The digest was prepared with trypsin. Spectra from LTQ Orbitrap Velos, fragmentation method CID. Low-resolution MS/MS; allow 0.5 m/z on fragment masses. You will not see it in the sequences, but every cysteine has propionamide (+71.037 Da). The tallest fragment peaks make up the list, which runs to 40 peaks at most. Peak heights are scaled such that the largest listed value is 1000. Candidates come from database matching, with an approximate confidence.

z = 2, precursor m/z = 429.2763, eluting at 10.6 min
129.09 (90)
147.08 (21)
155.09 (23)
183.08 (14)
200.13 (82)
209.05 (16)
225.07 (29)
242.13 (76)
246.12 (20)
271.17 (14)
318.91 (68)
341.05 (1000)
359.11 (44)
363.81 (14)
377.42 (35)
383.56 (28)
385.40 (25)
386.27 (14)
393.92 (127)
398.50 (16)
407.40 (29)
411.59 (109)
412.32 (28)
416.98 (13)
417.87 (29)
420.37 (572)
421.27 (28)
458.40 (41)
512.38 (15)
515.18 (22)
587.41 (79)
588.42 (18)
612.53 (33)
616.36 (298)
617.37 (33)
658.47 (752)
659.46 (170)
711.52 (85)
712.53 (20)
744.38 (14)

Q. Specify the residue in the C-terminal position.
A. K, that is, lysine.

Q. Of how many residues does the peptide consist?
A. It has 8 residues.

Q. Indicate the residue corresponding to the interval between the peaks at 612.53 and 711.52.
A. The gap is 98.99, which matches valine (V), residue mass 99.07.

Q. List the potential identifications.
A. AKAEVLVK 0.99

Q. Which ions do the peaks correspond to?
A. {"129.09": "y1-H2O", "147.08": "y1", "200.13": "b2", "393.92": "y7++", "420.37": "precursor-H2O++", "458.40": "y4", "587.41": "y5", "588.42": "y5 iso1", "612.53": "b6", "658.47": "y6", "659.46": "y6 iso1", "711.52": "b7", "712.53": "b7 iso1"}

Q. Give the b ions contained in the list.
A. b2, b6 and b7.

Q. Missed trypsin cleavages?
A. missed=1; after K2.

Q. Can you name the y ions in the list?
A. y1, y4, y5, y6 and y7.